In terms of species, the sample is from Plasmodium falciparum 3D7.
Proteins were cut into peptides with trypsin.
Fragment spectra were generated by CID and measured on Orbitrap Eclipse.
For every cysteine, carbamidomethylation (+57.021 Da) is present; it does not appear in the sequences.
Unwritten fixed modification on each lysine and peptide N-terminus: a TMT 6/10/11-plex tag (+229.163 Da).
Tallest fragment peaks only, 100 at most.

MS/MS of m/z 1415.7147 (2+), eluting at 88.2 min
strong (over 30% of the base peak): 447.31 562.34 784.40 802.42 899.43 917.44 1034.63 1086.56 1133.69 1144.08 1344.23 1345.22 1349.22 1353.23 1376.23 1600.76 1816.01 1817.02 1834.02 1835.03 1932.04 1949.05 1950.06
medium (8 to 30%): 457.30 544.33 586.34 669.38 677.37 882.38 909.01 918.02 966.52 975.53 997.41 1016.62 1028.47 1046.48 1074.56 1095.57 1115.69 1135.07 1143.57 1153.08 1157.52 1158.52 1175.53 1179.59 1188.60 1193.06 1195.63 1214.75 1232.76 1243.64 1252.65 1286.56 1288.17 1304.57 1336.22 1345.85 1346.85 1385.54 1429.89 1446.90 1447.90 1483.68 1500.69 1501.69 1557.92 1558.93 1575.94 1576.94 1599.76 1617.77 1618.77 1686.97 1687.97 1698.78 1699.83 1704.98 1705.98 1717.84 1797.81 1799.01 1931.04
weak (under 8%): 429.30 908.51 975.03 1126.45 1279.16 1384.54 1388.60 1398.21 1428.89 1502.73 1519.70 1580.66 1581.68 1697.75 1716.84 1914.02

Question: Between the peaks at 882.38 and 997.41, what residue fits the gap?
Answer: Difference 115.03, in line with aspartate (D) (residue mass 115.03).

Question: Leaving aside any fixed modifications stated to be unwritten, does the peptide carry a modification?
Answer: Yes. To be listed: phosphorylation on T4.

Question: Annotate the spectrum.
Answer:
1835.03  y12 iso1
1817.02  y12-18 iso1
447.31  y2
899.43  b6-98
784.40  b5-98
1133.69  y6
1034.63  y5
1834.02  y12
562.34  y3
1949.05  y13
1816.01  y12-18
1600.76  b12-98 iso1
1447.90  y9 iso1
669.38  b4-98
1232.76  y7
997.41  b6
1576.94  y10 iso1
1446.90  y9
586.34  b3
1705.98  y11 iso1
1599.76  b12-98
882.38  b5
1286.56  b9-98
1501.69  b11-98 iso1
1558.93  y10-18 iso1
1931.04  y13-18
1575.94  y10
1500.69  b11-98
1346.85  y8 iso1
966.52  y13-17^2
1016.62  y5-18
1158.52  b8-98 iso1
1687.97  y11-18 iso1
1157.52  b8-98
677.37  y4
457.30  b2
1704.98  y11
1115.69  y6-18
1028.47  b7-98
1557.92  y10-18
1429.89  y9-18 iso1
1143.57  b16-98^2
1345.85  y8
1686.97  y11-18
1385.54  b9 iso1
544.33  y3-18
1214.75  y7-18
975.03  y13^2
1697.75  b12
1428.89  y9-18
429.30  a2
1384.54  b9
1580.66  b11-18
908.51  y12-18^2
1126.45  b7

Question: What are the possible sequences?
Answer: NIET(+79.97)DDEEETLVVKDDAK, probability 99%

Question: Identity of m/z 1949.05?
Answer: m/z 1949.05 corresponds to y13, i.e. the last 13 residues (DEEETLVVKDDAK), charge 1+.